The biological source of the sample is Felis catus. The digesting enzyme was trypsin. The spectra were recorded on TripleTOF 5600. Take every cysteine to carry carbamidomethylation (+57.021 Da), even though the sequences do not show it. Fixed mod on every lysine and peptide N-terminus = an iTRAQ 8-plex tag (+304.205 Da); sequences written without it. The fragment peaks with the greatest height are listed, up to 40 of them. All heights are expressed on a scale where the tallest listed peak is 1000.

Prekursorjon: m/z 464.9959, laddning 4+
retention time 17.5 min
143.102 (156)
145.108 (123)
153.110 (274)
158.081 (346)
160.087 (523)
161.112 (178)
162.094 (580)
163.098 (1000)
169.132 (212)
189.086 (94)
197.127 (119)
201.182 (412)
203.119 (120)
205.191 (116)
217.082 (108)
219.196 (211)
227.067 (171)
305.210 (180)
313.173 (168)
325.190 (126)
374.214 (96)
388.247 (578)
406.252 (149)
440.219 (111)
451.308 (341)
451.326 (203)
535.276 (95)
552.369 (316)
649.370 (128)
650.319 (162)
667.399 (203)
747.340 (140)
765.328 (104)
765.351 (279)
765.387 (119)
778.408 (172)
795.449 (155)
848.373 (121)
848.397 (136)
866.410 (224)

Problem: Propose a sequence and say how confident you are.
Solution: TEDDTPVQDTK (firm, 99%)

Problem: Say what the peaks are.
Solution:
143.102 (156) ?
145.108 (123) ?
153.110 (274) ?
158.081 (346) ?
160.087 (523) ?
161.112 (178) ?
162.094 (580) ?
163.098 (1000) ?
169.132 (212) ?
189.086 (94) ?
197.127 (119) ?
201.182 (412) ?
203.119 (120) ?
205.191 (116) ?
217.082 (108) ?
219.196 (211) ?
227.067 (171) ?
305.210 (180) intact tag
313.173 (168) ?
325.190 (126) y_3-H2O²⁺
374.214 (96) ?
388.247 (578) ?
406.252 (149) b_1
440.219 (111) ?
451.308 (341) ?
451.326 (203) y_1
535.276 (95) ?
552.369 (316) y_2
649.370 (128) y_3-H2O
650.319 (162) b_3
667.399 (203) y_3
747.340 (140) b_4-H2O
765.328 (104) ?
765.351 (279) b_4
765.387 (119) ?
778.408 (172) ?
795.449 (155) y_4
848.373 (121) ?
848.397 (136) b_5-H2O
866.410 (224) b_5

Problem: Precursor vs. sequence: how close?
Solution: Error in ppm: -4.3 (calculated m/z 464.9979).